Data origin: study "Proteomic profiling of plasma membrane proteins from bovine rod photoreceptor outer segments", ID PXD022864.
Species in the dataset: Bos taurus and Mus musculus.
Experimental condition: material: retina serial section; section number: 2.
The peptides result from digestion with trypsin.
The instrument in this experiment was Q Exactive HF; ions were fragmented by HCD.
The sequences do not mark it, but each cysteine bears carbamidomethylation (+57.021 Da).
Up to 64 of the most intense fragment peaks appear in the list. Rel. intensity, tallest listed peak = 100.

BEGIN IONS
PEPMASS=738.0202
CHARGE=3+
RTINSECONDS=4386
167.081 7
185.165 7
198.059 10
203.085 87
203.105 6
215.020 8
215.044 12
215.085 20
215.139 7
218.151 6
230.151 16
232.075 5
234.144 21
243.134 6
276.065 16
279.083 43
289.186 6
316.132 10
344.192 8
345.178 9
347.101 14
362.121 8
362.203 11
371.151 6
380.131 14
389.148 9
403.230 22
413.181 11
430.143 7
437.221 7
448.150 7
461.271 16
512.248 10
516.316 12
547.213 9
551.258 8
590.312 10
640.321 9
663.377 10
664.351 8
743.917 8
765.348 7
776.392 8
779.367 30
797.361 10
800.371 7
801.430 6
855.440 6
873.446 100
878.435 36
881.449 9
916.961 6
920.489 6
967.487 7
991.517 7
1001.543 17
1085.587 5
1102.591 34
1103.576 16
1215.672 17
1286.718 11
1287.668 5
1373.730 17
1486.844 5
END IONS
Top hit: MM(ox)TACDLSAITKPWEVQSK - 50%; alternatively M(ox)MTACDLSAITKPWEVQSK - 50%
Annotated peaks (first sequence): 873.446 [y7], 279.083 [b2], 1102.591 [y9], 234.144 [y2], 215.085 [b2-CH4SO], 1373.730 [y12], 1001.543 [y8], 1215.672 [y10], 276.065 [int. CD], 230.151 [int. TK], 461.271 [y4], 347.101 [int. ACD], 380.131 [b3], 362.203 [y3], 1286.718 [y11], 413.181 [int. PWE], 316.132 [b3-CH4SO], 590.312 [y5], 512.248 [int. PWEV], 881.449 [y15++], 389.148 [int. CDL], 345.178 [y3-NH3], 776.392 [y6], 344.192 [y3-H2O], 743.917 [y13++], 362.121 [b3-H2O], 967.487 [y17++], 437.221 [y7++], 448.150 [int. TACD], 215.139 [int. IT], 916.961 [y16++], 801.430 [y14++], 855.440 [y7-H2O], 232.075 [int. AC], 1486.844 [y13]